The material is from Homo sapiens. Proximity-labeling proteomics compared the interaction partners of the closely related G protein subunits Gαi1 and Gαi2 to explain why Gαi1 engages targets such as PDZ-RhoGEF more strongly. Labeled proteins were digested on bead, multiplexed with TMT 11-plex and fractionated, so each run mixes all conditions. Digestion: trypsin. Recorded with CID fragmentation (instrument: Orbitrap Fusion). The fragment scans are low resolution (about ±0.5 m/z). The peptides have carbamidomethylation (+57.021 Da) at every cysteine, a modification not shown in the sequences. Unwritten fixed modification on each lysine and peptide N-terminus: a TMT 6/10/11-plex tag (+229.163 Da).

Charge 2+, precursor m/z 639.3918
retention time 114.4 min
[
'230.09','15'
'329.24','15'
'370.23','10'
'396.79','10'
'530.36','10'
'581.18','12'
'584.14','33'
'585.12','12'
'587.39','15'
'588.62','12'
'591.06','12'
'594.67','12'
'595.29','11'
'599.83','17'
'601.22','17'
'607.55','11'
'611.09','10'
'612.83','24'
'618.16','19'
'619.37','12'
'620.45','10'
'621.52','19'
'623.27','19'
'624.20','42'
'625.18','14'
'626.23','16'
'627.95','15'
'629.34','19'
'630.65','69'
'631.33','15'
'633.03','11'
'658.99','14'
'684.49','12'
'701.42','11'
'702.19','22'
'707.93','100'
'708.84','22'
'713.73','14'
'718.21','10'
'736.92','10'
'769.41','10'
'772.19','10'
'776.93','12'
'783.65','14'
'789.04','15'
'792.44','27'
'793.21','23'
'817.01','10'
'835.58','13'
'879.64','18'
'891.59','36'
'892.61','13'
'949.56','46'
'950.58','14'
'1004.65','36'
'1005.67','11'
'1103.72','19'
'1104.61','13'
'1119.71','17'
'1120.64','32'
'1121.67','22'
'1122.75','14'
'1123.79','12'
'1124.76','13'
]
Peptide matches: {"VNSVYVLVR": "99%"}
Elemental formula: C56[13C]4H101N14[15N]O15 | Monoisotopic mass: 1276.7706 Da | Cleavages seen: 8 of 8 | Protein match: Fatty acyl-CoA reductase 1 (FAR1, Q8WVX9) | Residues: 37-45 | Taxon: Homo sapiens | Precursor neutral mass: 1276.769 Da
Assigned peaks:
m/z 835.58: y7
m/z 949.56: y8
m/z 329.24: b1
m/z 530.36: b3
m/z 629.34: b4
m/z 792.44: b5
m/z 891.59: b6
m/z 1004.65: b7
m/z 1103.72: b8
m/z 370.23: y3-NH3
m/z 630.65: parent-H2O²⁺
m/z 892.61: b6 13C
m/z 950.58: y8 13C
m/z 1005.67: b7 13C
m/z 1104.61: b8 13C